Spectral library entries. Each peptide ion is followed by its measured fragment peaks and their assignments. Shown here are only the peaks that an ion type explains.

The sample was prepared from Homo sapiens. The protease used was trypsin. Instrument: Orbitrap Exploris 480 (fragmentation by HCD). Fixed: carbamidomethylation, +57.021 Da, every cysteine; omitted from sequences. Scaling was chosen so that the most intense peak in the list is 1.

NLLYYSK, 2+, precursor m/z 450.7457
129.102 [0.24] y(1)-H2O
130.087 [0.08] y(1)-NH3
136.076 [0.23] Y immonium
147.113 [0.18] y(1)
200.140 [1.00] a(2)
211.108 [0.03] b(2)-NH3
216.136 [0.06] y(2)-H2O
228.135 [0.20] b(2)
234.145 [0.36] y(2)
249.160 [0.10] int. LY-CO
251.104 [0.03] int. YS
277.154 [0.13] int. LY
299.139 [0.04] int. YY-CO
327.134 [0.03] int. YY
341.218 [0.09] b(3)
379.201 [0.04] y(3)-H2O
397.208 [0.31] y(3)
560.272 [0.45] y(4)
673.356 [0.57] y(5)
Match confidence: 0.99

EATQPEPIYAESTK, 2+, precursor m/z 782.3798
173.092 [0.11] a(2)
183.077 [0.12] b(2)-H2O
199.106 [0.03] int. PE-CO
201.088 [0.25] b(2)
212.104 [0.09] int. TQ-H2O
227.103 [0.10] int. PE
230.114 [0.23] int. TQ
248.161 [0.09] y(2)
283.141 [0.10] int. ATQ-H2O
284.124 [0.13] b(3)-H2O
301.151 [0.10] int. ATQ
302.134 [0.06] b(3)
335.195 [0.04] y(3)
412.184 [0.09] b(4)-H2O
430.189 [0.03] b(4)
454.737 [0.04] y(8)^2
464.235 [0.04] y(4)
535.269 [0.12] y(5)
622.816 [0.05] y(11)-H2O^2
623.305 [0.03] y(11)-NH3^2
698.338 [0.12] y(6)
908.473 [0.39] y(8)
1037.525 [0.05] y(9)
1116.540 [0.03] y(10)-H2O
1134.569 [1.00] y(10)
1245.602 [0.05] y(11)-NH3
Match confidence: 0.99

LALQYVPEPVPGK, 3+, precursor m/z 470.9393
147.113 [0.10] y(1)
151.097 [0.04] y(3)^2
157.134 [0.11] a(2)
185.129 [0.15] b(2)
204.135 [0.09] y(2)
249.158 [0.10] y(5)^2
283.178 [0.07] y(3)-H2O
298.213 [0.06] b(3)
301.188 [1.00] y(3)
313.188 [0.12] int. ALQ
324.154 [0.09] int. PEP
362.206 [0.20] y(7)^2
400.254 [0.04] y(4)
405.214 [0.10] int. LQY
423.226 [0.19] int. VPEP
426.272 [0.17] b(4)
476.250 [0.14] int. ALQY
497.309 [0.38] y(5)
561.340 [0.10] a(5)
589.336 [0.21] b(5)
608.342 [0.07] y(6)-H2O
688.400 [0.09] b(6)
723.405 [0.51] y(7)
Match confidence: 0.99